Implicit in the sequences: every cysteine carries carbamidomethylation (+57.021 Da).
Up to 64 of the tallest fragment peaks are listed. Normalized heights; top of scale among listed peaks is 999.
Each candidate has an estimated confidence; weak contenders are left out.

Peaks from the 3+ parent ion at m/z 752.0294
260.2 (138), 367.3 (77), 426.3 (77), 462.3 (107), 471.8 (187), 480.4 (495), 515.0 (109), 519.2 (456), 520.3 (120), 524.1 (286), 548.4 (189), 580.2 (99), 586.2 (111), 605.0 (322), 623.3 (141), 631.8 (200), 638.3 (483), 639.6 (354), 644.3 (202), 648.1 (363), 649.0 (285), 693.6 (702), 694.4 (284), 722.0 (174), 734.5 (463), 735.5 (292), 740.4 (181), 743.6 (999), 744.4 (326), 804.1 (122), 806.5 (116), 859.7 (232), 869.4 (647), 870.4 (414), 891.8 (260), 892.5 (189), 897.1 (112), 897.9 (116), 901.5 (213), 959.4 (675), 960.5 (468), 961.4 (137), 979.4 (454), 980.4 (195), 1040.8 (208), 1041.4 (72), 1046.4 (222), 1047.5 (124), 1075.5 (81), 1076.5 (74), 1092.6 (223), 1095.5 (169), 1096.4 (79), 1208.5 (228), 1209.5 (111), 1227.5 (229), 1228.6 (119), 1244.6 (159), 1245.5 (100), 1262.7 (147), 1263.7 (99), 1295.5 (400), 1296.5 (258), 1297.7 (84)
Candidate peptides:
* [Delta:H(2)C(2)]-HGGPGPGGPEPELSPITEGSEAR (fair)
Neutral mass: 2253.066 Da
Assigned peaks: 693.6 y13++; 959.4 y9+; 869.4 b10+; 480.4 y9++; 960.5 y9+ isotope; 519.2 y5+; 870.4 b10+ isotope; 1295.5 b14+; 648.1 b14++ or y6+; 605.0 b13++; 1296.5 b14+ isotope; 1208.5 b13+; 1046.4 y10+; 1040.8 b22++; 548.4 b12++; 740.4 b9+; 1095.5 b12+; 260.2 y5++; 1047.5 y10+ isotope; 804.1 b17++; 520.3 y5+ isotope; 806.5 y15++; 897.1 b19++; 1209.5 b13+ isotope; 586.2 b7+; 462.3 y4+; 580.2 y11++; 1096.4 b12+ isotope; 426.3 b10-H2O++

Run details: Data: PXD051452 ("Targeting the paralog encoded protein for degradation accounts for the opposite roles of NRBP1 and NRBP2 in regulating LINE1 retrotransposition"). Sampled organism(s): Homo sapiens. Sample details: strain: MCF-7; material: cells; extract: immunoprecipitate, in-gel trypsin digest. Enzyme: trypsin. Low-resolution MS/MS; allow 0.5 m/z on fragment masses.